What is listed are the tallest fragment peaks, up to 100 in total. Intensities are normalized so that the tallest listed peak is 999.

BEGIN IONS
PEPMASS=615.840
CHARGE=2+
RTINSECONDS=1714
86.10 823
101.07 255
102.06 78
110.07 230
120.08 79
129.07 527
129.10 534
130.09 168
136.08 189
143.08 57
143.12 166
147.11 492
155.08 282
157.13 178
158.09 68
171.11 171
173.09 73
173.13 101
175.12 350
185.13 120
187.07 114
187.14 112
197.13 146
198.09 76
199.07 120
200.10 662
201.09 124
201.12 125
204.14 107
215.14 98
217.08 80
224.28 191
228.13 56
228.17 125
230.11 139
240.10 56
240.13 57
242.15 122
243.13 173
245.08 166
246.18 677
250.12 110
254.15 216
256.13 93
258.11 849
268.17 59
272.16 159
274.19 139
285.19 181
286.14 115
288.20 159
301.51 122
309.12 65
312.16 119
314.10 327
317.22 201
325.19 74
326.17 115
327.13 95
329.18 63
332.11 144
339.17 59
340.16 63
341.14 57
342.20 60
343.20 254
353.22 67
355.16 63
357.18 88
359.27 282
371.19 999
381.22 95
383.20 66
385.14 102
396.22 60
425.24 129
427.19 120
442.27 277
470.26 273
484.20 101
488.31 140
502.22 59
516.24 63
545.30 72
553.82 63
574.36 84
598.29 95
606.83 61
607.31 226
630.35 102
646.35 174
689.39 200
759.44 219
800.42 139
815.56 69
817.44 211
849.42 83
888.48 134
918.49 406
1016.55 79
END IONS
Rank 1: AGALTQDSAVAVK
Certainty: 0.99
Mods: none
Intensity explained: 35%
Cleavages seen: 9 of 12
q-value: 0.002
Ions assigned: [(147.11, "y1"), (246.18, "y2"), (317.22, "y3"), (574.36, "y6"), (689.39, "y7"), (817.44, "y8"), (918.49, "y9"), (129.07, "b2"), (200.10, "b3"), (129.10, "y1-18"), (130.09, "y1-17"), (228.17, "y2-18"), (800.42, "y8-17"), (396.22, "b5-18"), (101.07, "a2"), (606.83, "prec-18^2"), (242.15, "int(GAL)"), (325.19, "int(LTQ-18)"), (329.18, "int(SAVA)"), (343.20, "int(LTQ)"), (86.10, "Imm-L/I")]

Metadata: The material is from Streptomyces peucetius subsp. caesius. Proteins were cut into peptides with trypsin. The instrument in this experiment was Q Exactive HF; ions were fragmented by HCD.